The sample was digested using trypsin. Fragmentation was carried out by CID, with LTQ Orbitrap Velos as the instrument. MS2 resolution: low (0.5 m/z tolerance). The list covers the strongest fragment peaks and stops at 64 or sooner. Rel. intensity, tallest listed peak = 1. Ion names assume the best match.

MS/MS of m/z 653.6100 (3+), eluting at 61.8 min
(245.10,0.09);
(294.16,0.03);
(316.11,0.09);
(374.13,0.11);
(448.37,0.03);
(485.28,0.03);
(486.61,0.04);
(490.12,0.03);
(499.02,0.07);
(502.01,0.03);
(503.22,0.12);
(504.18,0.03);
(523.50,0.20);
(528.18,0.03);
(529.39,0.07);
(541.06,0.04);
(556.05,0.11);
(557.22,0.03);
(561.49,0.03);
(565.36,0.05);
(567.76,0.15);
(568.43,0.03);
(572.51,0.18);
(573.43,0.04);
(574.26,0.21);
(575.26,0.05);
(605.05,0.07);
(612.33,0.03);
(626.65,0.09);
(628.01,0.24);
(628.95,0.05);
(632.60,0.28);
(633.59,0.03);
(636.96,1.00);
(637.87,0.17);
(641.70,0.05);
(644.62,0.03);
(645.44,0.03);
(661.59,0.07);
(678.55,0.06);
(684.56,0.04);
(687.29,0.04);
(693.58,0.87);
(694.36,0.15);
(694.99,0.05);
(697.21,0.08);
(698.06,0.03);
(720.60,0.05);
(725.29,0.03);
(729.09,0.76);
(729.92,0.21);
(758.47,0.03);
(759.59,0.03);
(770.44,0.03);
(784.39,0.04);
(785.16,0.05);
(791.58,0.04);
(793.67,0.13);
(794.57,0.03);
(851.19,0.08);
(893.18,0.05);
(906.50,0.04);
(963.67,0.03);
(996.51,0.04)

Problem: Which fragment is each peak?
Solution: [(374.13, "b3"), (503.22, "b4"), (504.18, "b4+i"), (567.76, "y13^3"), (572.51, "y8^2"), (574.26, "b5"), (575.26, "b5+i"), (628.01, "y9-H2O^2"), (636.96, "y9^2"), (687.29, "b6"), (693.58, "y10^2"), (729.09, "y11^2"), (758.47, "y5"), (793.67, "y12^2"), (851.19, "y13^2"), (996.51, "y7")]

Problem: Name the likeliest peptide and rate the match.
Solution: [Gln->pyro-Glu]-QFDEAIEM[Oxidation]THHMWER
P(correct): 0.99

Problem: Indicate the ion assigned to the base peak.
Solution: The m/z 636.96 peak is y9^2, meaning the last 9 residues (EMTHHMWER), charge 2+.